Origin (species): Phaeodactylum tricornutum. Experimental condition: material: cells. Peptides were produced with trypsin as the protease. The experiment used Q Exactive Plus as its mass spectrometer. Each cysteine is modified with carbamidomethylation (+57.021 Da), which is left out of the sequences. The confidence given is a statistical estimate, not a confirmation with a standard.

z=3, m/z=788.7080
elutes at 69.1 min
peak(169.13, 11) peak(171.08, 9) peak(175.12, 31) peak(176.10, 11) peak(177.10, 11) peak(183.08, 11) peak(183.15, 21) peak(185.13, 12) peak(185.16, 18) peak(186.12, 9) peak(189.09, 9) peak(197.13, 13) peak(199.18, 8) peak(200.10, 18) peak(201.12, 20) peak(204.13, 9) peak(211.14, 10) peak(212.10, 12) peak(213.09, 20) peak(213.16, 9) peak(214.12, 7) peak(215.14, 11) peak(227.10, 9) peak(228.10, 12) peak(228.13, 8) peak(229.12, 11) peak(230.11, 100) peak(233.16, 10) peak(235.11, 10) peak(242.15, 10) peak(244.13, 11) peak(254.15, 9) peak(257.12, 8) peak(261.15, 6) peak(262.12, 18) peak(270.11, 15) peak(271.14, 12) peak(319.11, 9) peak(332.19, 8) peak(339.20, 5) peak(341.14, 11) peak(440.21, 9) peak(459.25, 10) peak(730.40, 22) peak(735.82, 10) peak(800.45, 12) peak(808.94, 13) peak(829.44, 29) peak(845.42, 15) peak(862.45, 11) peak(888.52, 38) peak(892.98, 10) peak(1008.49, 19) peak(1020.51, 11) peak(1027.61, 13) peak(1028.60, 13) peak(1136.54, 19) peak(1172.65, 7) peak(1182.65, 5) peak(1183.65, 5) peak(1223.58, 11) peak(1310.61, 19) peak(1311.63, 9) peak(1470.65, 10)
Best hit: TSFNFLALCSSGAYDGTIFHR (confidence 99%)
PTMs: only the fixed ones | Precursor error: +0.7 ppm | Intensity explained: 21% | Observed mass: 2363.102 Da
Ion assignments: 175.12 = y1, 459.25 = y3, 730.40 = y6, 845.42 = y7, 1008.49 = y8, 1136.54 = y10, 1223.58 = y11, 1310.61 = y12, 1470.65 = y13, 735.82 = y13^2, 189.09 = b2, 171.08 = b2-18, 332.19 = FLA internal